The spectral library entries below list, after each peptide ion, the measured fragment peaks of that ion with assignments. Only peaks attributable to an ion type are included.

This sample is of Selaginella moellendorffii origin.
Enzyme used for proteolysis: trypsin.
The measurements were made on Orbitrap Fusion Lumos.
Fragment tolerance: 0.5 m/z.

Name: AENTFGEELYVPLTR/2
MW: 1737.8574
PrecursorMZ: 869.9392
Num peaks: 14
486.4 100 y_4
487.5 26 y_4 isotope
585.5 31 y_5
586.7 15 y_5 isotope
748.6 40 y_6
749.6 15 y_6 isotope
834.8 11 y_14 2+
990.8 13 y_8
991.7 18 b_9
1154.8 25 b_10
1155.8 18 b_10 isotope
1176.9 30 y_10
1177.9 20 y_10 isotope
1253.8 60 b_11
Posterior probability: 0.99